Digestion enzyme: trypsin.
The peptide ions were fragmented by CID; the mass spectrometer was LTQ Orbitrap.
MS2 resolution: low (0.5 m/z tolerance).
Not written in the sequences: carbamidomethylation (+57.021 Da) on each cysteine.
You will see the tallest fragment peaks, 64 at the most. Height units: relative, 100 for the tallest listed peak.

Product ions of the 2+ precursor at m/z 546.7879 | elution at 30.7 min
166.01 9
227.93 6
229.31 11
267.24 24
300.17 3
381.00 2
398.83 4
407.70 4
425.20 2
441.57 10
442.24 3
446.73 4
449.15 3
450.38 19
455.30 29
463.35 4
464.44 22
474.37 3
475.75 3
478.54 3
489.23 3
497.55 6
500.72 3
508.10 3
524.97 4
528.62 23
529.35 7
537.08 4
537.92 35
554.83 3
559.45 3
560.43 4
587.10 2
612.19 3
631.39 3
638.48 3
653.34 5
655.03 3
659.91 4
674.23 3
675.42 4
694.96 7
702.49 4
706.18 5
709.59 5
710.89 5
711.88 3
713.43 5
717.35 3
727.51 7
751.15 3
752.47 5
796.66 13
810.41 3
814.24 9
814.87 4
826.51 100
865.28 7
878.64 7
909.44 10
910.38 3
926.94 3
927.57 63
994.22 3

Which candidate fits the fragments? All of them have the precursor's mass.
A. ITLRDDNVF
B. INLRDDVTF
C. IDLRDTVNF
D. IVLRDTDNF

The peptide is INLRDDVTF (B). Count the b and y ions that match: 5 for A, 11 for B, 6 for C and 4 for D.

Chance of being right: 0.99
Peak annotations:
y1	166.01
y2	267.24
y4-H2O	463.35
b8^2	464.44
b4	497.55
parent-H2O^2	537.92
b6	727.51
y6	752.47
b7	826.51
b8-H2O	909.44
b8-H2O 13C	910.38
b8	927.57